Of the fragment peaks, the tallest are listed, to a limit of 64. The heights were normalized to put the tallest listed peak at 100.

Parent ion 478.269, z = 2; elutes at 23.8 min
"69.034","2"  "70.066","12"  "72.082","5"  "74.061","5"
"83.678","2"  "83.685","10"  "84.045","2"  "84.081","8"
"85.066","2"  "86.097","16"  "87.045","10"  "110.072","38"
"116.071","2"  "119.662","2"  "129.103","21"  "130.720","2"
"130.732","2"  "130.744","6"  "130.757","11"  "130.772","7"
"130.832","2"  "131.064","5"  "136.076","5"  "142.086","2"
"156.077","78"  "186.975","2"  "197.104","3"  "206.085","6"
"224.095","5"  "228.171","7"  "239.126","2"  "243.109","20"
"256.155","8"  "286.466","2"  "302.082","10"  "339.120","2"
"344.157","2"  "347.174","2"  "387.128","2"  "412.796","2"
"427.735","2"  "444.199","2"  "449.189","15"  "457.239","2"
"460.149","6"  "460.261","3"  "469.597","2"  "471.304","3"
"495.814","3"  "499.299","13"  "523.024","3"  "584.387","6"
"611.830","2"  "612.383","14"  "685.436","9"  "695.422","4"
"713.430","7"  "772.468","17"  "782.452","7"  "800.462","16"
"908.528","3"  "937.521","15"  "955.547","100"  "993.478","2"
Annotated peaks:
156.077: y1 +H
243.109: y2 +S
344.157: y3 +T
457.239: y4 +L
499.299: b5
612.383: b6 +L
713.430: b7 +T
800.462: b8 +S
197.104: b2-NH3
695.422: b7-H2O
782.452: b8-H2O
471.304: a5
584.387: a6
685.436: a7
772.468: a8
72.082: immonium V
74.061: immonium T
86.097: immonium L/I
110.072: immonium H
ID: GRSVVLTSH
Posterior probability: 0.99
Modified residues: none
Chemical formula: C40H70N14O13
Theoretical neutral mass: 954.5247 Da
Intensity explained: 45%
Bonds covered: 4 of 8
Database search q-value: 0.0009
Neutral mass: 954.523 Da
Order not fixed by the main ion series: G1-V5

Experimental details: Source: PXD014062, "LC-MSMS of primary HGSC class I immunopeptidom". The sample originates from Homo sapiens. The peptides under study were measured in the absence of a protease digestion step. Which instrument? Q Exactive HF.